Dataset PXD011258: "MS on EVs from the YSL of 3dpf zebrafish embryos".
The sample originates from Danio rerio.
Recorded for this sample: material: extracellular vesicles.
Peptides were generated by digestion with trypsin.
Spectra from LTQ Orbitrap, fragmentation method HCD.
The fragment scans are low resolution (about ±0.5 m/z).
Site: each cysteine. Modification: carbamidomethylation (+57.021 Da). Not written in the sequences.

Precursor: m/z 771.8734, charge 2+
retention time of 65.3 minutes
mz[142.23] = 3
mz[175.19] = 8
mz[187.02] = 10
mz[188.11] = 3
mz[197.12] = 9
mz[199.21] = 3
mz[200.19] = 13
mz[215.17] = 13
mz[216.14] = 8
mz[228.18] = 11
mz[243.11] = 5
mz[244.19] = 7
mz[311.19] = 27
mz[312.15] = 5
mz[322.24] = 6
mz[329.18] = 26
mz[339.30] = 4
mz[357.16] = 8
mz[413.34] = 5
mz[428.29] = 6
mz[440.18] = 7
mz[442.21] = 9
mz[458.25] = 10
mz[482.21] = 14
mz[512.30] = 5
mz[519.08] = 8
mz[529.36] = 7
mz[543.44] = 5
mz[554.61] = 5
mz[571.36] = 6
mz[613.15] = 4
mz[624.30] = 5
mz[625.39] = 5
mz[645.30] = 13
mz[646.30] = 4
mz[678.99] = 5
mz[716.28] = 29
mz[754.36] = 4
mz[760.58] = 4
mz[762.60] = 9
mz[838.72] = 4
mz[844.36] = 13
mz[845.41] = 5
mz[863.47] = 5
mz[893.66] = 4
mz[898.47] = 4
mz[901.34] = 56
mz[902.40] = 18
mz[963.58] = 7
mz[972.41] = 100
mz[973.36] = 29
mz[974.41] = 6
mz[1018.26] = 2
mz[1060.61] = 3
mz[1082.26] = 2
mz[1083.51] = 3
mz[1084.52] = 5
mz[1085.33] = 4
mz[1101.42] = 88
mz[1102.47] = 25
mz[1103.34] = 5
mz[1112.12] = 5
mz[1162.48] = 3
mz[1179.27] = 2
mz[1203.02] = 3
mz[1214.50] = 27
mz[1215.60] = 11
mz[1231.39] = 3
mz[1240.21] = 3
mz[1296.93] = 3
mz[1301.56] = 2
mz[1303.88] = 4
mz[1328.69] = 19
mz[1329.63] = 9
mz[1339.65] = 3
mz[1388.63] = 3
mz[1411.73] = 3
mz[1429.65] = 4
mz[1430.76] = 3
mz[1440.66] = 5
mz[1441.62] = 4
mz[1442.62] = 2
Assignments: y1 +R (175.19); y2 +F (322.24); y3 +C (482.21); y4 +Y (645.30); y5 +A (716.28); y6 +Q (844.36); y7 +G (901.34); y8 +A (972.41); y9 +E (1101.42); y10 +L (1214.50); y11 +N (1328.69); y12 +T (1429.65); b2 +IT (215.17); b3 +N (329.18); b4 +L (442.21); b5 +E (571.36); b9 (898.47); y9-18 (1083.51); y9-17 (1084.52); b2-18 (197.12); b3-18 (311.19); b6-18 (624.30); a2 (187.02); a5 (543.44); y4 iso1 (646.30); y6 iso1 (845.41); y7 iso1 (902.40); y8 iso1 (973.36); y9-17 iso1 (1085.33); y9 iso1 (1102.47); y10 iso1 (1215.60); y11 iso1 (1329.63); y12 iso1 (1430.76)
Top candidate: ITNLEAGQAYCFR
Chance of being right: 99%
Modifications: only the fixed ones | Formula: C67H103N19O21S | Monoisotopic mass: 1541.7297 Da | Matched intensity: 72% | Protein match: Titin isoform X1 (ttn.2, A0AC58GHF7) | Residues: 18546-18558 | Measured neutral mass: 1541.732 Da | Residues the ladder does not order: none